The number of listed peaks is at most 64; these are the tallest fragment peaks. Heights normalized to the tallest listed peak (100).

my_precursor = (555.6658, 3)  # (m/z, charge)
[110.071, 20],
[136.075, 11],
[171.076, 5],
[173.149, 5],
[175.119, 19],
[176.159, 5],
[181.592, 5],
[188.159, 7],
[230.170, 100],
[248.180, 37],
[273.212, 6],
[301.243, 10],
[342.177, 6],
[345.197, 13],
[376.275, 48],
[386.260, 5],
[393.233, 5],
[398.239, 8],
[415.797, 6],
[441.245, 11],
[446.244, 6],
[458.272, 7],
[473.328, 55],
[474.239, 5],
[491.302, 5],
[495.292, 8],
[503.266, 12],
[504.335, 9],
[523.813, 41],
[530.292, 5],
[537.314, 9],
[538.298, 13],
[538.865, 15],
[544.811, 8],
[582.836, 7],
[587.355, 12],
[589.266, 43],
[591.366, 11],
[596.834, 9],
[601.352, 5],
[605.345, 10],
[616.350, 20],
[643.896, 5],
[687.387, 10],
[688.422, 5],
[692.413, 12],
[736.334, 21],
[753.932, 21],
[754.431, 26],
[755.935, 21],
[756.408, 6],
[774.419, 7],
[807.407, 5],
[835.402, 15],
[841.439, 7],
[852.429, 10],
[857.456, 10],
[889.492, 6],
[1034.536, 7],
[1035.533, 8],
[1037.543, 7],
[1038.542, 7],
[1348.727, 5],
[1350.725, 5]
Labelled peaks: 230.17: cleaved tag | 345.20: b1 | 376.28: y1 | 415.80: y3++ | 446.24: a2 | 473.33: y2 | 474.24: b2 | 538.87: y5++ | 589.27: b3 | 596.83: b6++ | 736.33: b4 | 807.41: a5 | 835.40: b5
Peptide: [TMT6plex]-DEDFVK[TMT6plex]PK[TMT6plex]
Certainty: 0.99
Calculated monoisotopic mass: 1663.9754 Da; Mass error: +0.1 ppm; Matched intensity: 39%; Bonds covered: 7 of 7; Protein match: NSFL1 cofactor p47 (NSFL1C, A0A4X1SK81); Species: Sus scrofa

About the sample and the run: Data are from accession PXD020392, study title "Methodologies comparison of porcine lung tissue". The sample is from Sus scrofa domesticus. Recorded for this sample: material: lung tissue; tmt mix: control and hydrogen sulfide inhalation lung samples; fraction: fraction 4. Cleaved with trypsin. Which instrument and fragmentation? Orbitrap Fusion Lumos and HCD.